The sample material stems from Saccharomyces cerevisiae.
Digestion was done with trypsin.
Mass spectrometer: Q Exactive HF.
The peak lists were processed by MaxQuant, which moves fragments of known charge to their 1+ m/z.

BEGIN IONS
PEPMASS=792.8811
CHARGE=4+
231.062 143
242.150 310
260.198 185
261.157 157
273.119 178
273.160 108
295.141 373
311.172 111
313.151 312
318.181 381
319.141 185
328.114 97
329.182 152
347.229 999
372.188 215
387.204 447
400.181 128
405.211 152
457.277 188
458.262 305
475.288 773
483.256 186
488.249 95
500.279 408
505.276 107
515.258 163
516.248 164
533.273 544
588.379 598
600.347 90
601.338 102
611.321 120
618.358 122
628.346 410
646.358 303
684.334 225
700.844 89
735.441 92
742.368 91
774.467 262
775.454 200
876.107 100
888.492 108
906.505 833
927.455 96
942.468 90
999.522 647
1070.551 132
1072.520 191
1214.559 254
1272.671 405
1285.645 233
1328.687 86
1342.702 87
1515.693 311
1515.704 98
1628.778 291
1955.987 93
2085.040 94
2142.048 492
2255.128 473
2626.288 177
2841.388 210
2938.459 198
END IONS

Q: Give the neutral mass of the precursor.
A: Computed: 3167.495 Da. Method: (m/z − 1.00728) × 4.

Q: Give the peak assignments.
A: y9 = 999.522; y20 = 2142.048; y21 = 2255.128; internal-PSQ-H2O = 295.141; internal-PSQ = 313.151; y15 = 1628.778; y12 = 1285.645; y3-NH3 = 372.188; y27 = 2841.388; y28 = 2938.459; internal-PKADA = 483.256; internal-SAN = 273.119; y25 = 2626.288; y2 = 261.157; b2 = 231.062; y10 = 1070.551; internal-PSQS = 400.181; y25+++ = 876.107; y14 = 1515.704; b3 = 328.114; b27+++ = 927.455; y19 = 2085.040; y18 = 1955.987; y13++ = 700.844

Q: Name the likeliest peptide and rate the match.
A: DDPSQSANVLGEAQKLN(deam)DSQAPKADAQQNK, probability 95%

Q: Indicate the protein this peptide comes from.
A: Immunoglobulin G-binding protein A (spa, P38507, Staphylococcus aureus), residues 70 to 99.

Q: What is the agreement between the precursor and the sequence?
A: The m/z should be 792.8814 in theory, so the error is -0.4 ppm.